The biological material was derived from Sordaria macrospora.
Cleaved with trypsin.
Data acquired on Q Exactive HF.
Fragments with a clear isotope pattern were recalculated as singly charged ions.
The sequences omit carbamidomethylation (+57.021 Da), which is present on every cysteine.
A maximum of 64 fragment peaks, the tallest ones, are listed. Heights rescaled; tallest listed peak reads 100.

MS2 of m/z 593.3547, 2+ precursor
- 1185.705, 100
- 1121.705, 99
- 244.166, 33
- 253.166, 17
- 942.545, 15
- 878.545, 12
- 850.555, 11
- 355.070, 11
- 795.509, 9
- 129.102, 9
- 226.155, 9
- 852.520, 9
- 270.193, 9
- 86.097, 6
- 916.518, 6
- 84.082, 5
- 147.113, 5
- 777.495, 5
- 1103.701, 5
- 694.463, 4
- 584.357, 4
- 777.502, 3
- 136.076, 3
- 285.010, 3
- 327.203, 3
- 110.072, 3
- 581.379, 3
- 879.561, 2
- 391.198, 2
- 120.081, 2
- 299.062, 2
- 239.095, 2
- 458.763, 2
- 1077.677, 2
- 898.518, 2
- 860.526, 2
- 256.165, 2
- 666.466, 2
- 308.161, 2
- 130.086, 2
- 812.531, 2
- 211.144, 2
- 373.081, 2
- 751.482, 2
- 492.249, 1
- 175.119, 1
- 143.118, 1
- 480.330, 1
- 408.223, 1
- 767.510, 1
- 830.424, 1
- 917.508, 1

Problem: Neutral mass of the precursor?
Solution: 1184.695 Da, where the mass equals 2 times (m/z − 1.00728).

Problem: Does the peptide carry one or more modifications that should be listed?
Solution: Yes, this peptide has oxidation on M8.

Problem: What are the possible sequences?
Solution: {"LRPLTLTM[Oxidation]PK": "very high, 99%"}

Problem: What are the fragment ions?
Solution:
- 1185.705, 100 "prec"
- 1121.705, 99 "?"
- 244.166, 33 "y2"
- 253.166, 17 "b2-NH3"
- 942.545, 15 "b8"
- 878.545, 12 "b8-CH4SO"
- 850.555, 11 "?"
- 355.070, 11 "?"
- 795.509, 9 "b7"
- 129.102, 9 "y1-H2O"
- 226.155, 9 "y2-H2O"
- 852.520, 9 "y8-CH4SO"
- 270.193, 9 "b2"
- 86.097, 6 "L/I immonium"
- 916.518, 6 "y8"
- 84.082, 5 "K-NH3 immonium"
- 147.113, 5 "y1"
- 777.495, 5 "b7-H2O"
- 1103.701, 5 "?"
- 694.463, 4 "b6"
- 584.357, 4 "?"
- 777.502, 3 "?"
- 136.076, 3 "?"
- 285.010, 3 "?"
- 327.203, 3 "y3-CH4SO"
- 110.072, 3 "?"
- 581.379, 3 "b5"
- 879.561, 2 "?"
- 391.198, 2 "y3"
- 120.081, 2 "?"
- 299.062, 2 "?"
- 239.095, 2 "?"
- 458.763, 2 "y8++"
- 1077.677, 2 "?"
- 898.518, 2 "?"
- 860.526, 2 "?"
- 256.165, 2 "?"
- 666.466, 2 "a6"
- 308.161, 2 "?"
- 130.086, 2 "y1-NH3"
- 812.531, 2 "?"
- 211.144, 2 "?"
- 373.081, 2 "?"
- 751.482, 2 "?"
- 492.249, 1 "y4"
- 175.119, 1 "?"
- 143.118, 1 "?"
- 480.330, 1 "b4"
- 408.223, 1 "?"
- 767.510, 1 "a7"
- 830.424, 1 "?"
- 917.508, 1 "?"